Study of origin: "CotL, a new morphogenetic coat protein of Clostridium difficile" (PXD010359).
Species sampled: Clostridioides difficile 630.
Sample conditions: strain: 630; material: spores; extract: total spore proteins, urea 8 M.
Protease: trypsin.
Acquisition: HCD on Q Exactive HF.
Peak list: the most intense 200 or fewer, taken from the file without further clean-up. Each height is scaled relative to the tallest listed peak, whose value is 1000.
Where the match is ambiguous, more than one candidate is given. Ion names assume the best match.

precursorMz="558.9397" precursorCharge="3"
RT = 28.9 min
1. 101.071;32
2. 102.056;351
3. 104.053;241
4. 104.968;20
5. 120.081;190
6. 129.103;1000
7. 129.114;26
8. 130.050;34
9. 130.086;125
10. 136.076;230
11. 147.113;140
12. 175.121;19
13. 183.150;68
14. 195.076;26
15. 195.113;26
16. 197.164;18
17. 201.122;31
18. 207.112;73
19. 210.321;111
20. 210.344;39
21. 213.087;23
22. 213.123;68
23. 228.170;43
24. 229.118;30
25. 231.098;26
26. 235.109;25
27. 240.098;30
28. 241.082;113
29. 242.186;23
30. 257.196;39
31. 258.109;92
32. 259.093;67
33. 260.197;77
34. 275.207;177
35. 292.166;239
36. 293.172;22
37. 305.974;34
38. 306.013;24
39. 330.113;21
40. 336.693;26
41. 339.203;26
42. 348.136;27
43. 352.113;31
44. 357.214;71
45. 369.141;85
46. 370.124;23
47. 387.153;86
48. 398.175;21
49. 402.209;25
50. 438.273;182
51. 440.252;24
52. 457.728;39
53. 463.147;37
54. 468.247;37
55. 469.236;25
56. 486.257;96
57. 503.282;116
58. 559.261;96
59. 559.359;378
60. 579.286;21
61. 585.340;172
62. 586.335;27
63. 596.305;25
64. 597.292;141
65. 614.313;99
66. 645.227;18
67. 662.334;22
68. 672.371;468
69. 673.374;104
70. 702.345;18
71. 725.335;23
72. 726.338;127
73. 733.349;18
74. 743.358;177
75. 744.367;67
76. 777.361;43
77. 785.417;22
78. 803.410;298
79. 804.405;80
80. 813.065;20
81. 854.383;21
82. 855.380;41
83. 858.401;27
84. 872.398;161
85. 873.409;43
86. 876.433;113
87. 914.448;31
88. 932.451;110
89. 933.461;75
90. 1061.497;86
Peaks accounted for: y1 +K (147.113); y2 +K (275.207); y3 +Y (438.273); y4 +F (585.340); y5 +S (672.371); y5^2 (336.693); y6 +M (803.410); y6^2 (402.209); y7 +E (932.451); y8 +E (1061.497); b2 +KV (228.170); b3 +E (357.214); b4 +E (486.257); b5 +Q (614.313); b6 +E (743.358); b7 +E (872.398); y1-H2O (129.103); y1-NH3 (130.086); y2-H2O (257.196); y7-H2O (914.448); y7-H2O^2 (457.728); b3-H2O (339.203); b4-H2O (468.247); b4-NH3 (469.236); b5-H2O (596.305); b5-NH3 (597.292); b6-NH3 (726.338); b7-H2O (854.383); b7-NH3 (855.380); VE-CO internal (201.122); SF-CO internal (207.112); VE internal (229.118); EE-CO internal (231.098); SF internal (235.109); EQ-H2O internal (240.098); EE-H2O internal (241.082); EQ internal (258.109); EE internal (259.093); YK internal (292.166); EEQ-H2O internal (369.141); EEQ internal (387.153); Q immonium (101.071); E immonium (102.056); M immonium (104.053); F immonium (120.081); Y immonium (136.076); YK internal+i (293.172); y5+i (673.374); b6+i (744.367); y7+i (933.461)
Rank 1: KVEEQEEMSFYKK
Match probability: 99%
Formula: C74H115N17O25S
Mass error: +0.1 ppm
Explained intensity: 77%
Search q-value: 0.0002
Source protein: Iron-only hydrogenase,electron-transferring subunit HymB-like (CD630_34060, Q180Q4)
Neutral mass: 1673.797 Da
Stretches of unproven order: K1-V2